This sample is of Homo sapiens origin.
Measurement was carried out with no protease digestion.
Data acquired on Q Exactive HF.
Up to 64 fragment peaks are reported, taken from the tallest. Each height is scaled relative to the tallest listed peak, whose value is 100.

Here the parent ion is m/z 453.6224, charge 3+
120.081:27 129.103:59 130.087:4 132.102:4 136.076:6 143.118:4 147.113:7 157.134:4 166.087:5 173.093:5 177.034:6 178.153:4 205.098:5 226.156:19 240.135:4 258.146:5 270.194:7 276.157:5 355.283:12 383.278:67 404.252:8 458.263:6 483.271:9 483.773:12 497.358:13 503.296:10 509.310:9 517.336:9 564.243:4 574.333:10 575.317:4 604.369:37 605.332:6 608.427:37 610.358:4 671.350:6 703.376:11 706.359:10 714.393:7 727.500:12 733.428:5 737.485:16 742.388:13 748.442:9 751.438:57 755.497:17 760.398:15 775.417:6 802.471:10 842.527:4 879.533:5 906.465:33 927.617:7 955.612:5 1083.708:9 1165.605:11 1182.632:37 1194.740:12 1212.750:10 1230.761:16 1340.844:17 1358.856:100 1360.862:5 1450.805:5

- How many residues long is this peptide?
  11 residues.

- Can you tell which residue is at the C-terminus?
  K = lysine.

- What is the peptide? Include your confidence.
  RLLPKFSLKEK - almost certain, 99%

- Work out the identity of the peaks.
  120.08: F immonium
129.10: y1-H2O
130.09: y1-NH3
147.11: y1
226.16: internal PK
258.15: y2-H2O
270.19: b2
276.16: y2
355.28: a3
383.28: b3
404.25: y3
458.26: internal SLKE
517.34: y4
604.37: y5
608.43: b5
727.50: a6
733.43: y6-H2O
737.49: b6-H2O
751.44: y6
755.50: b6
842.53: b7
879.53: y7
927.62: a8
955.61: b8
1083.71: b9
1194.74: b10-H2O
1212.75: b10
1358.86: prec

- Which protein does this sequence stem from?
  Condensin-2 complex subunit D3 (NCAPD3, P42695), residues 225 to 235.

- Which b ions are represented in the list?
  b2, b3, b5, b6, b7, b8, b9 and b10.

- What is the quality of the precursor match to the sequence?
  Using the theoretical m/z of 453.6221, one obtains an error of +0.6 ppm.

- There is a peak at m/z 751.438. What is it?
  Ion y6 is the peak at m/z 751.438: the last 6 residues (FSLKEK), charge 1+.